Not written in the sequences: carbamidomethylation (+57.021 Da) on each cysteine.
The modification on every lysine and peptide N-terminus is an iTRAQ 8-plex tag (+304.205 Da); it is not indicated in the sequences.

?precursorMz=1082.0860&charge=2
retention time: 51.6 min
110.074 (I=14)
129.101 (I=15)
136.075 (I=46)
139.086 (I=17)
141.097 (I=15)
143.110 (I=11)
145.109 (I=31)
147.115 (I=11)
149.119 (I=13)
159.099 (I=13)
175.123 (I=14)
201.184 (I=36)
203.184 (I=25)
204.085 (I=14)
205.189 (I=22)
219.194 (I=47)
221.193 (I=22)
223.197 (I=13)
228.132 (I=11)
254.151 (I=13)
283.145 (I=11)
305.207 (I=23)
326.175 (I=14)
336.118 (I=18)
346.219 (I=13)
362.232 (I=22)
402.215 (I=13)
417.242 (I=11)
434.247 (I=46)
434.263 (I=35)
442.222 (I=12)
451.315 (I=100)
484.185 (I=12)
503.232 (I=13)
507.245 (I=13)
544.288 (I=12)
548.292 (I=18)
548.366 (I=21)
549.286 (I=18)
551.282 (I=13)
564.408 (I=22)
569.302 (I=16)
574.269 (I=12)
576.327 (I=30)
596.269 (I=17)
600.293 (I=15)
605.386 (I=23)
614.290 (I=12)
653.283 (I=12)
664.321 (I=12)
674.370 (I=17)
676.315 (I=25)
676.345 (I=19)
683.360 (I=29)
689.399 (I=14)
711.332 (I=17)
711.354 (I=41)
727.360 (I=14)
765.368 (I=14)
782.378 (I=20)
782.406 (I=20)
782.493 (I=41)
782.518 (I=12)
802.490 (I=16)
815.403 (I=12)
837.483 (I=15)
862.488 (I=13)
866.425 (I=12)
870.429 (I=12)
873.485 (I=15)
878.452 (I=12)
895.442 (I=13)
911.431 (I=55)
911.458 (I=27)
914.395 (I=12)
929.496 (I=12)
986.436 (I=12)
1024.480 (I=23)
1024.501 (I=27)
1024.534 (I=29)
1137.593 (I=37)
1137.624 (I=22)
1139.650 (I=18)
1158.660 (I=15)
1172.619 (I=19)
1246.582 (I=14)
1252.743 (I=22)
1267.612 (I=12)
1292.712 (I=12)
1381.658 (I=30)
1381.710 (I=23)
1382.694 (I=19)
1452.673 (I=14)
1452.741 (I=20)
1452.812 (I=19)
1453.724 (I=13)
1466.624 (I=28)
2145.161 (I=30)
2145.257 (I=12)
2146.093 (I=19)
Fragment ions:
451.315: y1 +K
564.408: y2 +L
782.518: y4 +AF
1139.650: y7 +LED
1252.743: y8 +L
1452.812: y10 +AE
434.263: b1 +E
548.292: b2 +N
711.354: b3 +Y
782.406: b4 +A
911.431: b5 +E
1024.534: b6 +L
1137.624: b7 +L
1381.658: b9 +ED
1452.741: b10 +A
765.368: b4-NH3
683.360: a3
136.075: Y immonium
Proposed peptide: ENYAELLEDAFLK [high]
Backbone bonds with an ion: 11 of 12
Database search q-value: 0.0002
Protein match: VWFA domain-containing protein (COL6A1, A0ABI8AFY4)
Organism: Felis catus
Observed mass: 2162.157 Da

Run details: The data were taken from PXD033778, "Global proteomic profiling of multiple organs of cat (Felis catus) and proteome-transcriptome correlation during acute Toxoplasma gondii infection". This sample is of Felis catus origin. Sample details: time: 7 days post-infection. Digestion: trypsin. The mass spectrometer used for acquisition was TripleTOF 5600.